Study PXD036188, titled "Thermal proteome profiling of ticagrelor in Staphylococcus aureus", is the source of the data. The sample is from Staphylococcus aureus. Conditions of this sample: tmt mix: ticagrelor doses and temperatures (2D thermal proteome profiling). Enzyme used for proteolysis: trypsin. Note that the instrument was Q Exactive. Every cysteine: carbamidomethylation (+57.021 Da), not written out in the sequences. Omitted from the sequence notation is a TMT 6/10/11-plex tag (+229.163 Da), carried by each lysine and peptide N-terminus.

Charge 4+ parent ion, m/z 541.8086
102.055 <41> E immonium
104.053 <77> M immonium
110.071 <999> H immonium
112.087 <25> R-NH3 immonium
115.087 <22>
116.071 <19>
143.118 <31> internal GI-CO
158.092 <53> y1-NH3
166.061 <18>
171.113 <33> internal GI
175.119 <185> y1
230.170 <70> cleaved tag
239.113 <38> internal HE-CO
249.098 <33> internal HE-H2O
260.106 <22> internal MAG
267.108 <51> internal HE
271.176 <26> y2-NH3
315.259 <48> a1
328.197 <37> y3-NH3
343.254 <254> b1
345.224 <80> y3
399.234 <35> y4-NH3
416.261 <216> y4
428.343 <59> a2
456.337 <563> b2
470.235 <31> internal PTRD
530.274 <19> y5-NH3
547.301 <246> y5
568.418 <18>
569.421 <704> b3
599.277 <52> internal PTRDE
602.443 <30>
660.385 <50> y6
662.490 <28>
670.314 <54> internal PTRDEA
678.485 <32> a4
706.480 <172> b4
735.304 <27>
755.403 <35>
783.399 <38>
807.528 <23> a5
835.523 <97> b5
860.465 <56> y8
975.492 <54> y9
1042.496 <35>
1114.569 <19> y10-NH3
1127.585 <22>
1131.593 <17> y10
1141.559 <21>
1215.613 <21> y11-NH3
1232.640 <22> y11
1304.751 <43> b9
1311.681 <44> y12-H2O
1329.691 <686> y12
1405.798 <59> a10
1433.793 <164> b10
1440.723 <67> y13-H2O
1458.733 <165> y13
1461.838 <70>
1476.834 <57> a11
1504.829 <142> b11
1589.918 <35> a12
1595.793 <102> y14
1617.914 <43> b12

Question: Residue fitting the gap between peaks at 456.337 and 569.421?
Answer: The two peaks differ by 113.084; this matches leucine or isoleucine (L/I), residue mass 113.084.

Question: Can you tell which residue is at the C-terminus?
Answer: The residue is arginine (R).

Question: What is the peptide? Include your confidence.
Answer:
* LIIHEPTRDEAIMAGIR: 0.99

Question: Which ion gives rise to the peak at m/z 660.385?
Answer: m/z 660.385, ion y6, the last 6 residues (IMAGIR), charge 1+.

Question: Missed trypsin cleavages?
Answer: 1, after R8.